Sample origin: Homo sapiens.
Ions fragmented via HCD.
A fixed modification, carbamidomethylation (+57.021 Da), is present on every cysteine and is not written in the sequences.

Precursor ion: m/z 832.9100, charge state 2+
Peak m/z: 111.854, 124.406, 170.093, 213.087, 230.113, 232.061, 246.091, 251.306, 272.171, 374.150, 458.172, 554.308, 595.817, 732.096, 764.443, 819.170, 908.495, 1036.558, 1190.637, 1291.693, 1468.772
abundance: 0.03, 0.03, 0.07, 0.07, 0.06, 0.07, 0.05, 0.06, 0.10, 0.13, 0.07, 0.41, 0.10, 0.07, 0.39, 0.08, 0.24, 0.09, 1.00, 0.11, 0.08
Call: NMQTPGQGSPLPGQPR (0.99)
Mods: none; Molecular formula: C69H113N23O23S; Mass error: -2.8 ppm; Explained intensity: 83%; Protein: CHD1 helical C-terminal domain containing protein 1 (CHCT1, Q86WR6); Organism: Homo sapiens; Precursor neutral mass: 1663.805 Da; Order not shown by the fragments: N1-M2, P5-G6, G8-S9, P10-L11, P12-Q14, P15-R16
Identified fragments: 272.171 is y2, 554.308 is y5, 764.443 is y7, 908.495 is y9, 1036.558 is y10, 1190.637 is y12, 595.817 is y12^2, 1291.693 is y13, 246.091 is b2, 374.150 is b3, 458.172 is b4-NH3, 230.113 is internal QT